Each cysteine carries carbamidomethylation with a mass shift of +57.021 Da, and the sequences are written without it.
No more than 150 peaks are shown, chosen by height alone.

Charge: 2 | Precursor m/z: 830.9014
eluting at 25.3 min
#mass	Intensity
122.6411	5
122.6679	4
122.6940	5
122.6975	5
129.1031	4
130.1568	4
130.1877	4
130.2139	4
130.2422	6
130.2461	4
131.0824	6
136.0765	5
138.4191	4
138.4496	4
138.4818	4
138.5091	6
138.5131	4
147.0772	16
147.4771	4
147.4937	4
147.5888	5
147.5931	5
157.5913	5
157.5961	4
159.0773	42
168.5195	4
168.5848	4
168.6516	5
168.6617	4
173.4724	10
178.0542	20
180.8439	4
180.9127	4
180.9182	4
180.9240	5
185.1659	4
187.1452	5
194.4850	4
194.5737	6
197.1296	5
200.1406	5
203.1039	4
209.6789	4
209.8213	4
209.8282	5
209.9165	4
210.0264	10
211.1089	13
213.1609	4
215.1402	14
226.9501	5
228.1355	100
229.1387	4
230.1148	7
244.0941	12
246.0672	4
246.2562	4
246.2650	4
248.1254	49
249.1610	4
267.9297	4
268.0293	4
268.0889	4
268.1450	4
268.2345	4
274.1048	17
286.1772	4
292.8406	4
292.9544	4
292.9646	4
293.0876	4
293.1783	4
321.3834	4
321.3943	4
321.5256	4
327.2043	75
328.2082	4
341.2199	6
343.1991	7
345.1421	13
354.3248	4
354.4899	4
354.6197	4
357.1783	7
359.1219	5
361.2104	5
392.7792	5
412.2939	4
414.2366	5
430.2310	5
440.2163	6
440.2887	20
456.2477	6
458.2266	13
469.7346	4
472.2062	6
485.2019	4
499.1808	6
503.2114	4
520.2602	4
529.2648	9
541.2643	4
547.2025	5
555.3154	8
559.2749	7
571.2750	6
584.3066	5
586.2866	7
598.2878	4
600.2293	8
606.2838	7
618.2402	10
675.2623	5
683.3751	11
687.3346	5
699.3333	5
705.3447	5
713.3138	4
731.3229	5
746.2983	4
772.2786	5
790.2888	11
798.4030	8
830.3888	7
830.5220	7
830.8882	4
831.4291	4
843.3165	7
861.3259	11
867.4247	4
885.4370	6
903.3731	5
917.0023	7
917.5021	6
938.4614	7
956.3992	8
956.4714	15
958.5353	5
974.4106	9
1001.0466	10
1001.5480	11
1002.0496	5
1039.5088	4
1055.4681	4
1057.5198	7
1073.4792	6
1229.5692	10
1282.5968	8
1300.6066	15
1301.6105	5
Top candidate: VQVIDQDSATGDALTGA (very high, 99%)
Modified residues: none
Formula: C68H113N19O29
Calculated mass: 1659.7952 Da
Precursor mass error: -4.2 ppm
Matched intensity: 53%
Protein match: S-layer protein (KsCSTR_09970, A0A6G7GLF5)
Protein positions: 256-272
Cleavage: one end was not made by the enzyme
Residues whose order the peaks leave open: V1-Q2, G11-D12, G16-A17
Fragment ions: int SA-CO at 131.0824, y2 at 147.0772, int SA at 159.0773, int VI-CO at 185.1659, int LT-CO at 187.1452, int LT-H2O at 197.1296, a2 at 200.1406, b2-NH3 at 211.1089, int VI at 213.1609, int LT at 215.1402, b2 at 228.1355, b2 M+1 at 229.1387, y3-H2O at 230.1148, int DQ at 244.0941, y3 at 248.1254, int DSA at 274.1048, int ALT at 286.1772, b3 at 327.2043, b3 M+1 at 328.2082, int QVI at 341.2199, y4-H2O at 343.1991, int ATGD at 345.1421, int IDQ at 357.1783, int DQD at 359.1219, y4 at 361.2104, a4 at 412.2939, y5-H2O at 414.2366, b4 at 440.2887, int QVID at 456.2477, int IDQD at 472.2062, y6-H2O at 529.2648, b5 at 555.3154, y7-H2O at 586.2866, b6 at 683.3751, y8-H2O at 687.3346, y8 at 705.3447, b7 at 798.4030, b8-H2O at 867.4247, b8 at 885.4370, b9-H2O at 938.4614, b9 at 956.4714, b10-H2O at 1039.5088, b10 at 1057.5198, b12 at 1229.5692, b13-H2O at 1282.5968, b13 at 1300.6066, b13 M+1 at 1301.6105

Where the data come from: Organism(s): Candidatus Kuenenia stuttgartensis. Sample conditions: run type: fraction series; strain: CSTR1; material: cell extract; extract: size exclusion fraction F4 (0.5 mL); fraction: F4. Protease for the digest: trypsin. Peptides were fragmented with HCD and the spectra were recorded on Orbitrap Fusion.